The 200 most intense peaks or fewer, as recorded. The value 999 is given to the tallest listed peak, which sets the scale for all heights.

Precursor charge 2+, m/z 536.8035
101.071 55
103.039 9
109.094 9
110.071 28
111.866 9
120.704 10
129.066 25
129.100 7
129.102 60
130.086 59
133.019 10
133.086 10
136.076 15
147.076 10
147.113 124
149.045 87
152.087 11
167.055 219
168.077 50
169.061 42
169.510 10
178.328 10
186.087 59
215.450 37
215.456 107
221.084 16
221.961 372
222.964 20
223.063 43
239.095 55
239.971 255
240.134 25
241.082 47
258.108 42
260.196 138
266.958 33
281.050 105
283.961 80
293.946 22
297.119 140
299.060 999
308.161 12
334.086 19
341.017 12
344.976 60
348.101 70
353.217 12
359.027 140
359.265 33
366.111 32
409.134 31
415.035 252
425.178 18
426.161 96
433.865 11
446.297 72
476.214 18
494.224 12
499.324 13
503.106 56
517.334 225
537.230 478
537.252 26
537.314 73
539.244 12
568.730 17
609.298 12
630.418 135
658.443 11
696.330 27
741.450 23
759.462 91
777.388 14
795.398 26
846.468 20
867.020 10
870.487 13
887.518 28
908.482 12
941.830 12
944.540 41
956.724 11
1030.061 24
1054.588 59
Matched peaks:
* 147.11 = y1 +K
* 260.20 = y2 +L
* 359.27 = y3 +V
* 446.30 = y4 +S
* 517.33 = y5 +A
* 630.42 = y6 +I
* 759.46 = y7 +E
* 887.52 = y8 +Q
* 944.54 = y9 +G
* 186.09 = b2 +QG
* 129.10 = y1-H2O
* 130.09 = y1-NH3
* 499.32 = y5-H2O
* 741.45 = y7-H2O
* 870.49 = y8-NH3
* 168.08 = b2-H2O
* 169.06 = b2-NH3
* 297.12 = b3-NH3
* 425.18 = b4-H2O
* 426.16 = b4-NH3
* 539.24 = b5-NH3
* 609.30 = b6-H2O
* 696.33 = b7-H2O
* 795.40 = b8-H2O
* 908.48 = b9-H2O
* 101.07 = a1
Top candidate: QGQEIASVLK
Estimated confidence: secure
Chemical formula: C46H81N13O16
Monoisotopic mass: 1071.5924 Da
Intensity explained: 27%
Backbone bonds with an ion: 9 of 9
Protein match: WD repeat-containing protein slr1409 (slr1409, P73594)
Protein positions: 161-170
Neutral mass: 1071.592 Da
Residues whose order the peaks leave open: none

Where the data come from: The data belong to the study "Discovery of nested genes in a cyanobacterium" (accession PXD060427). Biological source: Synechocystis sp. PCC 6803. Sample details: strain: PCC 6803 wild type; material: cells; genotype: wild type carrying rhamnose-inducible FLAG-tagged protein plasmid; medium: CD medium, high-density cultivation; time: 24 h after rhamnose induction; extract: anti-FLAG co-immunoprecipitation eluate. The protease used was trypsin. Instrument for these spectra: Q Exactive HF. The peak lists were processed by MaxQuant, which moves fragments of known charge to their 1+ m/z.